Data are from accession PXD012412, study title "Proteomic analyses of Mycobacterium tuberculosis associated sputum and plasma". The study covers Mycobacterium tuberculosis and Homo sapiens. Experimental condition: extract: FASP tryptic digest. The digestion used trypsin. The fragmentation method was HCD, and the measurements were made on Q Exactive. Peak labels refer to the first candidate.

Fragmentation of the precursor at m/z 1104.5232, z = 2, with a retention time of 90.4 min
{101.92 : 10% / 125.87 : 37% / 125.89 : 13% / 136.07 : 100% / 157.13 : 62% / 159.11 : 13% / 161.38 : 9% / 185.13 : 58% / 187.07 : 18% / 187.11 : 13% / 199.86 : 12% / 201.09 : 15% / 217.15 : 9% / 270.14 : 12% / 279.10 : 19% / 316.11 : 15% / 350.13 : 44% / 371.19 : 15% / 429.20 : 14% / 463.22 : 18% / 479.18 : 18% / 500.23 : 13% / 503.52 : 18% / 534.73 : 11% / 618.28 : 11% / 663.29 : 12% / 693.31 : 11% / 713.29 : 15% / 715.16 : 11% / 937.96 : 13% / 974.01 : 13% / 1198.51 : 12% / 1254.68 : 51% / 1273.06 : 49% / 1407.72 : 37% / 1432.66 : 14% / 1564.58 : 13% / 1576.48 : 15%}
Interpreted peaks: y2 +VV at 217.15, y13 at 1432.66, b2 +AL at 185.13, b4 +YD at 463.22, b6 +AE at 663.29, a2 at 157.13, int. DAE at 316.11, int. YDA at 350.13, int. DAEL at 429.20, int. YDAE at 479.18, immonium Y at 136.07
Possible identities:
- ALYDAELSQMQTHISDTSVV (prob. 85%)
Elemental formula: C94H150N24O35S | Precursor error: -4.4 ppm | Share of listed intensity explained: 43% | Neutral mass: 2207.032 Da | Cleavage: one end was not made by the enzyme